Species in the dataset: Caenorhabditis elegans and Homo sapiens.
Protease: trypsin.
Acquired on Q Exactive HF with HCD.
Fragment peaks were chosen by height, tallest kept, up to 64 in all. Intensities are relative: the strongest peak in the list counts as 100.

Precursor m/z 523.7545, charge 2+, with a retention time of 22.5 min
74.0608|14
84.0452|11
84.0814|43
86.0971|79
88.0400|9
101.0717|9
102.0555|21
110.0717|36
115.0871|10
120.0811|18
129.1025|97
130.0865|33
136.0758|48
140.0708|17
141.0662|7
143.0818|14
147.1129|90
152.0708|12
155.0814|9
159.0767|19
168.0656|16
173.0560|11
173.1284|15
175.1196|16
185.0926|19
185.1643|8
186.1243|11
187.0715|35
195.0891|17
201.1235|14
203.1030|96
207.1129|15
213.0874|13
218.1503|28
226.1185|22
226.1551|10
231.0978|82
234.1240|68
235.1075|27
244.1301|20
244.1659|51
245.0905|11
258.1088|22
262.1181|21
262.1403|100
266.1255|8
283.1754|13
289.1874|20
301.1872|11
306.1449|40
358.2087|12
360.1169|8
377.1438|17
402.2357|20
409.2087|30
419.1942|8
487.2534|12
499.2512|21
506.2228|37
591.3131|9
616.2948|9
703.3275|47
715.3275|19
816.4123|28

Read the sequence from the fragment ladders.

The precursor has m/z 523.7545 and charge 2+, which gives a neutral mass of 1045.494 Da.

Stepping through the y ions from the C-terminus, beginning from water plus a proton (19.018):
y1 147.1129: +128.0951 = K
y2 244.1659: +97.0530 = P
y3 358.2087: +114.0428 = N
y4 487.2534: +129.0447 = E
y5 616.2948: +129.0414 = E
y6 703.3275: +87.0327 = S
y7 816.4123: +113.0848 = L/I
From the last y ion to the whole peptide (MH+): 230.09 = a gap, perhaps E + T, or M + V

The steps fix (230.09 Da)LSEENPK, where a mass stands for residues that they leave open. L is written for L/I.

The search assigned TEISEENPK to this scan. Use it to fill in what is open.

230.09: TE, 230.090 by calculation
The whole peptide comes to 1045.493 Da, against 1045.494 measured.

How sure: near certain, 99%
Assigned peaks: 129.1025 (y1-H2O), 203.1030 (a2), 147.1129 (y1), 231.0978 (b2), 86.0971 (immonium L/I), 244.1659 (y2), 703.3275 (y6), 84.0814 (immonium K-NH3), 130.0865 (y1-NH3), 816.4123 (y7), 102.0555 (immonium E), 244.1301 (y4++), 74.0608 (a1), 213.0874 (b2-H2O), 358.2087 (y3), 487.2534 (y4), 84.0452 (immonium E-H2O), 226.1551 (y2-H2O), 616.2948 (y5)